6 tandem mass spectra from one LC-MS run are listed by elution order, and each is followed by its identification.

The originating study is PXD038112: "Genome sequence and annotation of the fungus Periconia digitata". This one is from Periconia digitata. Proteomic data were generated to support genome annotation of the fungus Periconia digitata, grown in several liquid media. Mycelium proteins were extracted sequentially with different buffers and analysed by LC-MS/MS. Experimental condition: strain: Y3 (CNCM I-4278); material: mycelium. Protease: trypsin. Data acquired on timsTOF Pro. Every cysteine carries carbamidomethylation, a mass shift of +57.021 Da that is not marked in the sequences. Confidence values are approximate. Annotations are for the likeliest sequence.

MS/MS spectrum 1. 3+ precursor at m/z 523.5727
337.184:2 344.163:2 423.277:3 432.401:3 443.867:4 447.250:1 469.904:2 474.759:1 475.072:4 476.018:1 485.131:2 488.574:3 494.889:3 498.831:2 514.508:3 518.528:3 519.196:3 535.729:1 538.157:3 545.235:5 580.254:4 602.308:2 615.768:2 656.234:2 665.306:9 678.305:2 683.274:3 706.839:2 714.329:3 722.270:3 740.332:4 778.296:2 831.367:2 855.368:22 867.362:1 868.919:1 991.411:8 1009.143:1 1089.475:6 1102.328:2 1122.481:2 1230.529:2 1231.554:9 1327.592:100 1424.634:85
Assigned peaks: 337.184 = int PPAA | 535.729 = y9-H2O^2+ | 580.254 = y10^2+ | 615.768 = y11^2+ | 991.411 = y8 | 1230.529 = y11 | 1327.592 = y12 | 1424.634 = y13
Likeliest peptide: SGPPAAPHDSGYQER
How sure: 90%
Calculated mass: 1567.7015 Da
Precursor error: -3.4 ppm
Bond coverage: 5 of 14
Protein: Uncharacterized protein (PDIGIT_LOCUS10346, A0A9W4XX79)
Order not fixed by the main ion series: S1-G2, A6-P7, H8-R15

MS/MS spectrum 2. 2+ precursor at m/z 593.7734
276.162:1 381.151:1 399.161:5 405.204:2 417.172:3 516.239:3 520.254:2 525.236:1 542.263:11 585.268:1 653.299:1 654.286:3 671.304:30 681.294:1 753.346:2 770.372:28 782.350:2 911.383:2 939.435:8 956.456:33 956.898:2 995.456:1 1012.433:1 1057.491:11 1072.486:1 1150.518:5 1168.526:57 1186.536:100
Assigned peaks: 276.162 = y2 | 399.161 = b3-H2O | 405.204 = y3 | 417.172 = b3 | 516.239 = b4 | 520.254 = y8-H2O^2+ | 525.236 = y4-NH3 | 542.263 = y4 | 585.268 = precursor-NH3^2+ | 653.299 = y5-H2O | 654.286 = y5-NH3 | 671.304 = y5 | 753.346 = y6-NH3 | 770.372 = y6 | 782.350 = b6 | 911.383 = b7 | 939.435 = y7-NH3 | 956.456 = y7 | 1012.433 = b8 | 1057.491 = y8 | 1186.536 = precursor
Likeliest peptide: ETWVEHETR
How sure: 99%
Calculated mass: 1185.5415 Da
Precursor error: -7.8 ppm
Bond coverage: 8 of 8
Protein: Uncharacterized protein (PDIGIT_LOCUS10659, A0A9W4UJW8)
Order not fixed by the main ion series: none

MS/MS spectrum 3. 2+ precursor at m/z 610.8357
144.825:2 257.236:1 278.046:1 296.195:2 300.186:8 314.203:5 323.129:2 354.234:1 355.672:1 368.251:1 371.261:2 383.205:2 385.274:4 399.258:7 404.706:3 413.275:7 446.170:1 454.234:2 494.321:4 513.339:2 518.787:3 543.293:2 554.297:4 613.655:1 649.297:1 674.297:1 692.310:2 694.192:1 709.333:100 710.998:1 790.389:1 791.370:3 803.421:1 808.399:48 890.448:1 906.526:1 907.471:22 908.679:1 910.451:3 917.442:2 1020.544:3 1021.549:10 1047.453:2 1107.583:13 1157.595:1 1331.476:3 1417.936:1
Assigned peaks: 296.195 = b3-H2O | 314.203 = b3 | 383.205 = y3 | 399.258 = int SLVV | 404.706 = y7^2+ | 413.275 = b4 | 454.234 = y8^2+ | 494.321 = b5-H2O | 554.297 = y10^2+ | 692.310 = y6-NH3 | 709.333 = y6 | 790.389 = y7-H2O | 791.370 = y7-NH3 | 808.399 = y7 | 890.448 = y8-NH3 | 907.471 = y8 | 1020.544 = y9 | 1107.583 = y10
Likeliest peptide: ISLVVPNDHAR
How sure: 99%
Calculated mass: 1219.6673 Da
Precursor error: -8.6 ppm
Bond coverage: 6 of 10
Protein: 1,4-alpha-glucan-branching enzyme (PDIGIT_LOCUS4141, A0A9W4U7Z1)
Order not fixed by the main ion series: P6-D8, H9-R11

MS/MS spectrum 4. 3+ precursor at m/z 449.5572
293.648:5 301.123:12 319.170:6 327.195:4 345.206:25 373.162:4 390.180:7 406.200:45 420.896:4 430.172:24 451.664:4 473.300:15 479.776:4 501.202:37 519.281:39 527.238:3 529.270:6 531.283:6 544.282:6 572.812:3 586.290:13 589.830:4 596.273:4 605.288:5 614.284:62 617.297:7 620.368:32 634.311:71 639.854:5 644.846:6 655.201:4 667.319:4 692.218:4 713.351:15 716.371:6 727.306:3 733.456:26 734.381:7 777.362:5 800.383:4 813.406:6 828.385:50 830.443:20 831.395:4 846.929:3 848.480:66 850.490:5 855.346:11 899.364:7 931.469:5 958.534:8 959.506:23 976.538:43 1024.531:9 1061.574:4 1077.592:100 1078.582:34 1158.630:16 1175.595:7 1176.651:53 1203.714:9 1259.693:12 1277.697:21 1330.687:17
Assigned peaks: 301.123 = b2 | 319.170 = y3 | 406.200 = y4 | 430.172 = b3 | 501.202 = b4 | 519.281 = y5 | 586.290 = a5 | 596.273 = b5-H2O | 614.284 = b5 | 617.297 = y6-NH3 | 634.311 = y6 | 713.351 = b6 | 800.383 = a7 | 828.385 = b7
Likeliest peptide: YHEAIVDLSSGR
How sure: 99%
Calculated mass: 1345.6626 Da
Precursor error: -9.5 ppm
Bond coverage: 8 of 11
Protein: Amine oxidase (PDIGIT_LOCUS8164, A0A9W4UI21)
Order not fixed by the main ion series: Y1-H2, S10-R12

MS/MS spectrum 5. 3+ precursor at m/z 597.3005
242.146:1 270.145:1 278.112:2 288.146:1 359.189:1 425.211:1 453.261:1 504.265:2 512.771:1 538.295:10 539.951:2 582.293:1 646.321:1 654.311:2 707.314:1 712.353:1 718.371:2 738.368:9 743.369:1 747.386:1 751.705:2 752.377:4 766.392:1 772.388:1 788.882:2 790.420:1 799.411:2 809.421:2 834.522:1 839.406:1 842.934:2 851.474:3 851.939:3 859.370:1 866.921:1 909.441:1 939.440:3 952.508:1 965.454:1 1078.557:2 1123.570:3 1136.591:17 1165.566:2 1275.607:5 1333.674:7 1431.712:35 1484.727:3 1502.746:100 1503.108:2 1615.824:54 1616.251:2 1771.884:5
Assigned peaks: 242.146 = int LAG | 270.145 = b3-H2O | 359.189 = b4 | 425.211 = y3 | 538.295 = y4 | 654.311 = b7 | 738.368 = y6 | 743.369 = y14-NH3^2+ | 799.411 = y15-H2O^2+ | 842.934 = y16-H2O^2+ | 851.474 = y7 | 851.939 = y16^2+ | 939.440 = b10 | 952.508 = y8 | 1123.570 = b12 | 1136.591 = y10 | 1431.712 = y13 | 1484.727 = y14-H2O | 1502.746 = y14 | 1615.824 = y15
Likeliest peptide: SSLAGTHPSTLAELYSR
How sure: 99%
Calculated mass: 1788.9006 Da
Precursor error: -11.7 ppm
Bond coverage: 11 of 16
Protein: Amidase domain-containing protein (PDIGIT_LOCUS5859, A0A9W4XU12)
Order not fixed by the main ion series: G5-H7, P8-S9, Y15-R17

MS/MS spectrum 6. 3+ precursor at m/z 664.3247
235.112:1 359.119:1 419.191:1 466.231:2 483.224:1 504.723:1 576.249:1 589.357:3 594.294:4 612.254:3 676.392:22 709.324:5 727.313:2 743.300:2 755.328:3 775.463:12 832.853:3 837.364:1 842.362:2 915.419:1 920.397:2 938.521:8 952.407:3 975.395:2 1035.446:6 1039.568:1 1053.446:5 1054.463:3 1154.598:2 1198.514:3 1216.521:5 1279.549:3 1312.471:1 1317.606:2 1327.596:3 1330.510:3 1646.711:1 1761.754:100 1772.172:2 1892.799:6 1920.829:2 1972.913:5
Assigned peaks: 359.119 = int DQD | 419.191 = b8^2+ | 466.231 = b5 | 589.357 = y5 | 594.294 = b6 | 676.392 = y6 | 709.324 = b7 | 775.463 = y7 | 837.364 = b8 | 938.521 = y8 | 952.407 = b9 | 1035.446 = b10-H2O | 1039.568 = y9 | 1053.446 = b10 | 1154.598 = y10 | 1198.514 = b11-H2O | 1216.521 = b11
Likeliest peptide: HGISAQDQDTYVSSIITR
How sure: 90%
Calculated mass: 1989.9756 Da
Precursor error: -11.7 ppm
Bond coverage: 9 of 17
Protein: Mannitol-1-phosphate 5-dehydrogenase (PDIGIT_LOCUS10693, A0A9W4XR37)
Order not fixed by the main ion series: H1-A5, S14-R18